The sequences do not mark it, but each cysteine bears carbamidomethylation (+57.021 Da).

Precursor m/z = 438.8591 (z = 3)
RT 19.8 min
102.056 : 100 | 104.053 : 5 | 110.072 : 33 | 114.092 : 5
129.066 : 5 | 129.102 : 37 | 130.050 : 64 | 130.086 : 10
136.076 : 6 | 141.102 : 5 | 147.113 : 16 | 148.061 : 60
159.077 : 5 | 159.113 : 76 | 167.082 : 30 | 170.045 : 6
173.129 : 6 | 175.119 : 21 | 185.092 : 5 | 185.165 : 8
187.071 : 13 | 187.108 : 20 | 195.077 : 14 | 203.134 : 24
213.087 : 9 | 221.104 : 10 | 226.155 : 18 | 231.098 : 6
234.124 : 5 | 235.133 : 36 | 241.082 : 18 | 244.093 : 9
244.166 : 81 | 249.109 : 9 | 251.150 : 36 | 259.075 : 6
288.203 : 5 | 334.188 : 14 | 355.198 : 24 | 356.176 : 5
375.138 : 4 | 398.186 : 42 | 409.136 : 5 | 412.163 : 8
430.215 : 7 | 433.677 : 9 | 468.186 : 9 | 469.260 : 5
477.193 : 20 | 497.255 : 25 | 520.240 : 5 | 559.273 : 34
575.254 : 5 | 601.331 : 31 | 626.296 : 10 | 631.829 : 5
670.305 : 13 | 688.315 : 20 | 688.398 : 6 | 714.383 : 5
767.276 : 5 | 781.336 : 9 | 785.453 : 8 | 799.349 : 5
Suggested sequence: SVEM[+15.9949]HHESLTE, 0.98
Matched intensity: 36%; Backbone bonds with an ion: 5 of 10; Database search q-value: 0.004; From protein: Elongation factor 1-alpha (LOC115578801, A0A671YY60); Residues: 291-301; Protein's organism: Sparus aurata; Observed mass: 1313.555 Da; Peptide ends: one end was not made by the enzyme; Residues the ladder does not order: S1-V2, E3-E7
Explained peaks:
148.061	y1 +E
249.109	y2 +T
187.108	b2 +SV
433.677	b7(2+)
477.193	b8(2+) +S
130.050	y1-H2O
231.098	y2-H2O
468.186	b8-H2O(2+)
575.254	b10-H2O(2+)
159.113	a2
102.056	Imm-E
104.053	Imm-M
110.072	Imm-H

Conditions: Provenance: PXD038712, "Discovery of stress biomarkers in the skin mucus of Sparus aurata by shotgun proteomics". The sample was prepared from Sparus aurata. Sample details: material: skin mucus; treatment: hypoxia. The proteins were cleaved with trypsin. Acquired on Q Exactive.